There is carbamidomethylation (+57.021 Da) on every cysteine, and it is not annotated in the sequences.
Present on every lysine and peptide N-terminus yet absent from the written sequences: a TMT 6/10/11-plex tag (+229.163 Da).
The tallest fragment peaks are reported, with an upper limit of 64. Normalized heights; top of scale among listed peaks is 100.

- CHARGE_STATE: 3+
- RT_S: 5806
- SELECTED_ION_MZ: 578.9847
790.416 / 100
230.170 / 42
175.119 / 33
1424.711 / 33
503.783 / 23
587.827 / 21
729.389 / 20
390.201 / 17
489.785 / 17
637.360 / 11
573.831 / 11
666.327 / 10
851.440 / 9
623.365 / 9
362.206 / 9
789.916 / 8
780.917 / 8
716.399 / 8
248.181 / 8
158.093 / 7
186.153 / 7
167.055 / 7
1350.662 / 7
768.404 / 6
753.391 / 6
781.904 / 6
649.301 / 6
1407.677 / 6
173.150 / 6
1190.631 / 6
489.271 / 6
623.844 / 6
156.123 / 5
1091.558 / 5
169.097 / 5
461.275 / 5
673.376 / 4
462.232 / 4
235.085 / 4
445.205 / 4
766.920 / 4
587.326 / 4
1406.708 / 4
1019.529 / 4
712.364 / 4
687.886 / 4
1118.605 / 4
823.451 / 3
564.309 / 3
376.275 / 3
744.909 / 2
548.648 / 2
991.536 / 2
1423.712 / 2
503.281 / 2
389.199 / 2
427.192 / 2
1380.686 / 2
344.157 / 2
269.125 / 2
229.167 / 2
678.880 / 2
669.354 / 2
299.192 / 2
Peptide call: CVCKPAVTGER - firm
Mods: only the fixed ones; Mass error: +0.0 ppm; Share of listed intensity explained: 43%; Protein: Laminin subunit gamma-2 (LAMC2, Q13753); Organism: Homo sapiens; Residues the ladder does not order: P5-A6
Annotated peaks:
158.093: y1-NH3
175.119: y1
230.170: intact tag
344.157: y3-NH3
362.206: a1
390.201: b1
445.205: y4-NH3
461.275: a2
462.232: y4
489.271: b2
503.783: b4²⁺
587.827: b6²⁺
623.844: y9²⁺
637.360: b7²⁺
649.301: b3
673.376: y10²⁺
678.880: b8-H2O²⁺
687.886: b8²⁺
712.364: y7-NH3
716.399: b9²⁺
729.389: y7
780.917: b10²⁺

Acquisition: The biological material was derived from Homo sapiens. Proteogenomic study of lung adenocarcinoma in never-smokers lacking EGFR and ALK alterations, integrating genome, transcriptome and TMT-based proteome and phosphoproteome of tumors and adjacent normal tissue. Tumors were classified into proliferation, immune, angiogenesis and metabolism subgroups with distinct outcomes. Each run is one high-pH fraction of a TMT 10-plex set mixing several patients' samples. Sample details: material: lung tissue; clinical group: never-smoker lung adenocarcinoma without EGFR or ALK alteration; extract: tryptic peptides, high-pH reversed-phase fraction, global proteome; fraction: 9. Digestion protease: trypsin. Measured on Q Exactive (HCD).